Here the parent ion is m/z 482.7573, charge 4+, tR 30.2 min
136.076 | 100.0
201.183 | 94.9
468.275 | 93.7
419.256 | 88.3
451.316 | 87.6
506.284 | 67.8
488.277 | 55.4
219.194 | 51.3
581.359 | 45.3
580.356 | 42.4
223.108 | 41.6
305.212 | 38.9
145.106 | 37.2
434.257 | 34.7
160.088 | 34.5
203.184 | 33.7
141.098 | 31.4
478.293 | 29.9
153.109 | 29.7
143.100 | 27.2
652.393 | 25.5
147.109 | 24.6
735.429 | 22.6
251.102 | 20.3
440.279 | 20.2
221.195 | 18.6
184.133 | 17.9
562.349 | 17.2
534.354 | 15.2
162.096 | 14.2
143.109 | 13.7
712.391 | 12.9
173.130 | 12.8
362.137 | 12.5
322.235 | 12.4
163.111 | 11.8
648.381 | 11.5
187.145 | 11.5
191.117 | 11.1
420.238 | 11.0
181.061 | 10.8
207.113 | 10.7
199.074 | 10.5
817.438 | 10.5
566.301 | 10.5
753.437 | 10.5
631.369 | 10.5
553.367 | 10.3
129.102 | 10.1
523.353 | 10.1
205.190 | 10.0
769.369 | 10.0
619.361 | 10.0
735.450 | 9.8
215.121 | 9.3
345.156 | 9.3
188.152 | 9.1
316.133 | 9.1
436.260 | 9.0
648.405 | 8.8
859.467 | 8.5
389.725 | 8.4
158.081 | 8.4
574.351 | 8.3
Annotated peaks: 451.316 y1 +K[iTRAQ8plex]; 712.391 y3 +NM[Oxidation]; 859.467 y4 +F; 419.256 b1 +[iTRAQ8plex]-N; 506.284 b2 +S; 619.361 b3 +L; 534.354 y2-CH4SO; 488.277 b2-H2O; 817.438 b5-H2O; 478.293 a2; 136.076 imm Y; 305.212 tag ion
Rank 1: [iTRAQ8plex]-NSLESYAFNM[Oxidation]K[iTRAQ8plex] - 0.99
Chemical formula: C71[13C]14H134N20[15N]2O26S
Theoretical neutral mass: 1926.9971 Da
Precursor mass error: +1.6 ppm
Source protein: Heat shock cognate 71 kDa protein (Hspa8, P63017)
Order not shown by the fragments: E4-A7, N9-M10

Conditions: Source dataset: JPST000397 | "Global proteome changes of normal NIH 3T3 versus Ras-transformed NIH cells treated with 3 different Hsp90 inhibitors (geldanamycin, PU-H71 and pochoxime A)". The sample was prepared from Mus musculus. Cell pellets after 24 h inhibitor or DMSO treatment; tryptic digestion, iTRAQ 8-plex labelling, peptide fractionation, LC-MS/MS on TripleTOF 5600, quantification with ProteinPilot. Sample details: material: cultured fibroblast cells; time: 24 h treatment; medium: DMEM with 10% fetal bovine serum; mixed in run: normal NIH-3T3 and Ras-transformed NIH-3T3 cells treated with vehicle (DMSO), geldanamycin, PU-H71 or pochoxime A. The digestion used trypsin. Measured on TripleTOF 5600.